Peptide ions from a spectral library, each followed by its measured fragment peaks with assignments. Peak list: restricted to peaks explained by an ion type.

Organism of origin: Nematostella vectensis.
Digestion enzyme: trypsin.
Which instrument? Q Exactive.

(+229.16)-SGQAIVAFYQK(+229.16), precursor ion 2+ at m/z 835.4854
101.071|3 [imm Q]
120.081|7 [imm F]
136.075|8 [imm Y]
186.087|2 [internal GQ]
230.170|100 [whole tag]
257.124|2 [internal GQA]
289.206|6 [a1]
317.201|15 [b1]
346.228|2 [a2]
355.233|2 [internal AIVA]
374.223|8 [b2]
376.275|39 [y1]
474.287|10 [a3]
487.307|4 [y2-NH3]
502.281|28 [b3]
504.333|19 [y2]
545.324|11 [a4]
573.318|45 [b4]
658.407|13 [a5]
667.395|22 [y3]
686.401|48 [b5]
757.476|4 [a6]
785.469|44 [b6]
814.464|24 [y4]
828.508|2 [a7]
856.506|33 [b7]
885.500|32 [y5]
975.583|5 [a8]
984.568|27 [y6]
1003.574|19 [b8]
1097.652|11 [y7]
1138.642|3 [a9]
1166.638|8 [b9]
1168.692|11 [y8]
1266.701|2 [a10]
1294.693|6 [b10]
1296.744|3 [y9]
1353.777|6 [y10]
How sure: confident, 99%

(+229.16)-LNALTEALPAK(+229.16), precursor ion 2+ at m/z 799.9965
186.086|2 [internal NA]
230.169|71 [whole tag]
299.170|2 [internal NAL]
302.133|3 [internal TEA]
315.257|14 [a1]
343.252|24 [b1]
376.273|38 [y1]
415.218|1 [internal ALTE]
429.301|3 [a2]
447.311|5 [y2]
457.295|23 [b2]
500.338|11 [a3]
528.332|29 [b3]
544.363|100 [y3]
613.420|7 [a4]
624.390|1 [b4-NH3]
641.414|25 [b4]
657.446|19 [y4]
714.469|2 [a5]
724.450|2 [b5-H2O]
728.482|14 [y5]
742.462|13 [b5]
839.513|2 [y6-H2O]
843.509|4 [a6]
853.490|5 [b6-H2O]
857.525|9 [y6]
871.504|27 [b6]
914.548|4 [a7]
942.540|47 [b7]
958.571|19 [y7]
1027.631|5 [a8]
1038.595|1 [b8-NH3]
1055.623|36 [b8]
1071.656|8 [y8]
1142.691|4 [y9]
1152.669|1 [b9]
1223.707|3 [b10]
1256.734|8 [y10]
How sure: confident, 99%

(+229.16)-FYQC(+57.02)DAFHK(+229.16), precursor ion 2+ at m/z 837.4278
110.071|15 [imm H]
120.081|4 [imm F]
133.042|2 [imm C(cam)]
136.075|3 [imm Y]
230.169|100 [whole tag]
285.133|1 [internal FH]
289.094|1 [internal QC(+57.02)]
292.128|2 [internal YQ]
347.100|2 [internal C(+57.02)DA]
349.242|16 [a1]
356.172|1 [internal AFH]
359.247|1 [y1-NH3]
376.274|43 [y1]
377.237|32 [b1]
404.122|2 [internal QC(+57.02)D]
495.321|1 [y2-H2O]
503.752|1 [y6++]
512.303|7 [a2]
513.333|35 [y2]
540.300|16 [b2]
640.362|4 [a3]
660.400|13 [y3]
668.358|14 [b3]
731.437|29 [y4]
846.464|7 [y5]
926.380|1 [b5-NH3]
943.414|43 [b5]
986.459|2 [a6]
1006.493|10 [y6]
1014.452|21 [b6]
1116.546|2 [y7-H2O]
1117.526|5 [y7-NH3]
1133.524|11 [a7]
1134.551|6 [y7]
1161.519|22 [b7]
1270.582|5 [a8]
1297.615|13 [y8]
1298.578|9 [b8]
How sure: confident, 99%

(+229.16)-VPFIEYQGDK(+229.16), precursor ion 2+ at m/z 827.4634
101.071|1 [imm Q]
102.055|1 [imm E]
120.080|6 [imm F]
136.075|2 [imm Y]
217.132|7 [internal PF-CO]
230.169|100 [whole tag]
243.132|2 [internal IE]
245.127|13 [internal PF]
301.242|48 [a1]
329.237|55 [b1]
358.209|4 [internal PFI]
376.274|34 [y1]
487.252|5 [internal PFIE]
491.301|3 [y2]
545.363|2 [a3]
548.321|13 [y3]
573.356|5 [b3]
650.318|2 [internal PFIEY]
658.449|2 [a4]
659.351|3 [y4-NH3]
663.349|2 [y9++]
676.380|9 [y4]
686.441|3 [b4]
778.375|1 [internal PFIEYQ]
815.482|5 [b5]
818.463|3 [precursor-H2O++]
839.440|15 [y5]
968.483|11 [y6]
978.544|1 [b6]
1081.567|6 [y7]
1106.603|2 [b7]
1228.637|3 [y8]
1278.656|4 [b9]
1307.684|1 [y9-H2O]
1308.660|2 [y9-NH3]
1325.687|46 [y9]
How sure: confident, 99%

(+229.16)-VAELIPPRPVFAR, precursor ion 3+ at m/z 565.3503
102.055|4 [imm E]
112.087|14 [imm R-NH3]
120.081|19 [imm F]
157.108|4 [y1-H2O]
158.092|10 [y1-NH3]
169.133|3 [internal PV-CO]
175.118|68 [y1]
197.128|4 [internal PV]
201.086|10 [internal AE]
229.129|3 [y2-NH3]
230.170|46 [whole tag]
246.155|3 [y2]
301.243|13 [a1]
314.170|11 [internal AEL]
329.237|18 [b1]
344.195|4 [internal PVF]
351.214|7 [internal PPR]
376.197|3 [y3-NH3]
393.225|3 [y3]
400.275|15 [b2]
501.322|4 [a3]
529.317|77 [b3]
572.318|3 [y5-NH3]
589.344|41 [y5]
614.406|9 [a4]
642.400|87 [b4]
651.407|3 [b10++]
694.400|3 [internal PPRPVF]
727.490|5 [a5]
728.413|3 [y6-NH3]
755.484|37 [b5]
825.470|34 [y7-NH3]
842.493|3 [y7]
922.524|100 [y8-NH3]
939.550|52 [y8]
1035.611|6 [y9-NH3]
1052.632|5 [y9]
1077.693|4 [a8]
1105.691|10 [b8]
1165.717|19 [y10]
1294.760|5 [y11]
1365.796|20 [y12]
1420.887|9 [a11]
1448.879|9 [b11]
How sure: confident, 99%

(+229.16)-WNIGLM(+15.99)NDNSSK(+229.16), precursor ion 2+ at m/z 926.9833
230.169|100 [whole tag]
376.274|20 [y1]
388.253|17 [a1]
416.248|25 [b1]
463.305|13 [y2]
502.296|5 [a2]
530.291|40 [b2]
550.338|8 [y3]
615.379|20 [a3]
643.374|21 [b3]
646.370|2 [y4-H2O]
664.380|27 [y4]
700.394|19 [b4]
762.382|2 [y5-NH3]
779.408|6 [y5]
785.484|10 [a5]
813.479|15 [b5]
893.449|11 [y6]
896.517|5 [b6-CH4SO]
917.977|3 [precursor-H2O++]
918.470|6 [precursor-NH3++]
976.486|16 [y7-CH4SO]
1010.553|2 [b7-CH4SO]
1040.479|2 [y7]
1089.571|7 [y8-CH4SO]
1125.585|13 [b8-CH4SO]
1146.592|33 [y9-CH4SO]
1189.581|4 [b8]
1210.587|3 [y9]
1239.624|3 [b9-CH4SO]
1259.672|9 [y10-CH4SO]
1323.667|2 [y10]
1373.719|15 [y11-CH4SO]
1437.713|4 [y11]
How sure: confident, 99%